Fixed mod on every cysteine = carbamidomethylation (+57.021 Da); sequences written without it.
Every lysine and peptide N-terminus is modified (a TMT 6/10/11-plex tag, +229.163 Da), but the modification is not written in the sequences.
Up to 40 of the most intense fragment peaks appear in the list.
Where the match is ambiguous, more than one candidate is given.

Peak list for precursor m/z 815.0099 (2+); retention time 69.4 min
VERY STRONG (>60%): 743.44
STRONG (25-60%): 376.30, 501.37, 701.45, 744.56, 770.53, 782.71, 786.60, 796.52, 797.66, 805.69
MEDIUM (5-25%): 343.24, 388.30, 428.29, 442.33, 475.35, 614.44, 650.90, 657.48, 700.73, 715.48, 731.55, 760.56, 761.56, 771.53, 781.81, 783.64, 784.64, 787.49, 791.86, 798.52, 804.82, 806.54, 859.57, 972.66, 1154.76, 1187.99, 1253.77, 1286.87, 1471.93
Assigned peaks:
m/z 376.30: y1
m/z 475.35: y2
m/z 731.55: y4
m/z 859.57: y5
m/z 972.66: y6
m/z 1286.87: y9
m/z 343.24: b1
m/z 442.33: b2
m/z 657.48: b4
m/z 770.53: b5
m/z 1154.76: b8
m/z 1253.77: b9
m/z 501.37: a3
m/z 805.69: prec-H2O^2
m/z 771.53: b5+i
Peptide call: LVSQLQQQVK
Reliability: firm
Could also be: none close
Modifications: only the fixed ones | Molecular formula: C67[13C]8H131N17[15N]2O20 | Mass error: +1.6 ppm | Intensity explained: 32% | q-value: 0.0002 | Measured neutral mass: 1628.005 Da

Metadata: The origin of the sample is Synechococcus elongatus PCC 7942 = FACHB-805. Sample conditions: strain: PCC 7942; time: dusk; extract: insoluble pellet fraction. The digestion used trypsin. These are CID spectra acquired on Orbitrap Fusion Lumos. Low-resolution MS/MS; allow 0.5 m/z on fragment masses.